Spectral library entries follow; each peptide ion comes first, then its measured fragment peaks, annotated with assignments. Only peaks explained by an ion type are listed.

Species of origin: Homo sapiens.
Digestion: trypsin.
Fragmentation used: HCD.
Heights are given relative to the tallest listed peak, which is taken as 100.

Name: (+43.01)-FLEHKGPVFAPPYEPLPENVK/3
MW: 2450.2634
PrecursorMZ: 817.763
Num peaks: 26
233.129 6 int PY-CO
261.123 5 int PY
341.145 7 int PEN
358.176 5 int PPY
360.225 4 y3+
390.163 8 int PYE
440.214 4 int PENV
476.255 5 b8++
487.218 19 int PPYE
586.319 31 y5+
593.310 8 y10++
641.836 100 y11++
697.355 12 int PPYEPL
698.359 14 b5+
755.387 9 b6+
796.457 35 y7+
907.489 5 y8-H2O+
925.501 6 y8+
951.500 12 b8+
1088.564 6 y9+
1098.578 12 b9+
1141.619 4 a10+
1152.589 6 b10-NH3+
1169.608 32 b10+
1185.616 29 y10+
1282.665 26 y11+
Reliability: very high, 99%

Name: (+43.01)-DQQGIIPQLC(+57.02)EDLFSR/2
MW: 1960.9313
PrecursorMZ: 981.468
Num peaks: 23
226.118 3 int PQ
257.124 4 int QQ
262.150 3 y2+
287.098 6 b2+
299.170 4 int QGI
397.145 3 b3-H2O+
409.217 3 y3+
415.156 9 b3+
454.167 4 b4-H2O+
455.151 5 b4-NH3+
472.178 72 b4+
522.302 5 y4+
557.266 9 a5+
585.261 31 b5+
632.802 5 y10++
637.329 2 y5+
689.343 3 y11++
698.343 3 b6+
926.399 5 y7+
1039.485 4 y8+
1264.596 100 y10+
1377.679 26 y11+
1547.782 6 y13+
Reliability: very high, 99%

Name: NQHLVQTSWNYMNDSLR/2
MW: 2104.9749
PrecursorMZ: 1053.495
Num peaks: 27
175.119 22 y1+
223.155 10 int HL-CO
226.082 10 b2-NH3+
243.109 19 b2+
251.150 32 int HL
362.157 50 b3-H2O+
363.140 11 b3-NH3+
375.236 38 y3+
380.167 100 b3+
465.259 21 a4+
493.252 84 b4+
575.300 8 b5-NH3+
592.319 55 b5+
604.303 10 y5+
720.388 16 b6+
735.344 20 y6+
932.436 38 y15++
1012.457 23 y8+
1044.990 39 parent-NH3++
1198.542 20 y9+
1285.565 35 y10+
1386.601 45 y11+
1387.601 47 y11+ isotope
1497.657 26 y12-NH3+
1514.672 74 y12+
1613.732 89 y13+
1726.806 48 y14+
Reliability: very high, 99%